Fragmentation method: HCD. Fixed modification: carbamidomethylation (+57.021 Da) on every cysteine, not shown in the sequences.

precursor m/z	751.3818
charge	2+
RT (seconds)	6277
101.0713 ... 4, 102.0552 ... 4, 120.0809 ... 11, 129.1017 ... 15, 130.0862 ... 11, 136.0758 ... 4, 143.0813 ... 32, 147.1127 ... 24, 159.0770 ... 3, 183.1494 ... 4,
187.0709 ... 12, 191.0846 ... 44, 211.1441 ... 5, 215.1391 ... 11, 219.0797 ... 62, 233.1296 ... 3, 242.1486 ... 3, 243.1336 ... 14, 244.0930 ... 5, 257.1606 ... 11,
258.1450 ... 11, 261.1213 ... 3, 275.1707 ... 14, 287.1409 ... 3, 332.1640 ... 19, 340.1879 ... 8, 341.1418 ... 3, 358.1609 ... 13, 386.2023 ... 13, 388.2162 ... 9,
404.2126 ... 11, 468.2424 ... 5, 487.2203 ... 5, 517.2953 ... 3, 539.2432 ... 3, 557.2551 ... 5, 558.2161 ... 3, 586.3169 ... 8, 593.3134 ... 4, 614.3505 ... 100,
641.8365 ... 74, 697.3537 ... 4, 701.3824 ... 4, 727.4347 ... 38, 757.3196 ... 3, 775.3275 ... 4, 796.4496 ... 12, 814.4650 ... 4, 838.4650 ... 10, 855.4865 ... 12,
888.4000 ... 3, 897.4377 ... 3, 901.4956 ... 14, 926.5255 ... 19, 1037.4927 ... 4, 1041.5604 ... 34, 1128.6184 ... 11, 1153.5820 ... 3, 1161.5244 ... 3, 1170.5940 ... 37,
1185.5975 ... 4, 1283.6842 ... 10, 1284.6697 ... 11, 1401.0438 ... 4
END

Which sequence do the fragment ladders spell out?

Precursor neutral mass is 1500.749 Da (m/z 751.3818, charge state 2+).

y ladder, starting at 19.018 for water plus a proton, read from the C-terminus:
y1 147.1127: +128.0949 = K
y2 275.1707: +128.0580 = Q
y3 404.2126: +129.0419 = E
y4 517.2953: +113.0827 = L/I
y5 614.3505: +97.0552 = P
y6 727.4347: +113.0842 = L/I
y7 855.4865: +128.0518 = Q
y8 926.5255: +71.0390 = A
y9 1041.5604: +115.0349 = D
y10 1170.5940: +129.0336 = E
y11 1283.6842: +113.0902 = L/I
Subtract the last y ion from the whole peptide (MH+): 218.07 = a gap that could be A + M(+15.99), or M + S

b ions in order from the N-terminus, measured from a proton (1.007):
b2 219.0797: +218.0724 = a gap that could be A + M(+15.99), or M + S
b3 332.1640: +113.0843 = L/I
b(n) 775.3275: +443.1635 = unidentified residues
b(n) 888.4000: +113.0725 = L/I

Together the steps give <gap 218.0724>LEDAQLPLEQK, with each open stretch written as its mass. Each L may be isoleucine.

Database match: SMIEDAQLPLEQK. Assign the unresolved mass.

Gap 218.0724 -> SM (218.073)
Calculated mass 1500.749 Da; observed 1500.749 Da.

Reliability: 99%
Fragment annotation: [(101.07, "immonium Q"), (102.06, "immonium E"), (129.10, "y1-H2O"), (130.09, "y1-NH3"), (147.11, "y1"), (159.08, "internal DA-CO"), (183.15, "internal LP-CO"), (187.07, "internal DA"), (191.08, "a2"), (211.14, "internal LP"), (215.14, "internal IE-CO"), (219.08, "b2"), (242.15, "internal QL"), (243.13, "internal IE"), (257.16, "y2-H2O"), (258.15, "y2-NH3"), (275.17, "y2"), (332.16, "b3"), (340.19, "internal PLE"), (358.16, "internal IED"), (386.20, "y3-H2O"), (404.21, "y3"), (468.24, "internal PLEQ"), (517.30, "y4"), (558.22, "b5-H2O"), (614.35, "y5"), (727.43, "y6"), (757.32, "b7-H2O"), (775.33, "b7"), (838.47, "y7-NH3"), (855.49, "y7"), (888.40, "b8"), (926.53, "y8"), (1041.56, "y9"), (1153.58, "y10-NH3"), (1170.59, "y10"), (1283.68, "y11")]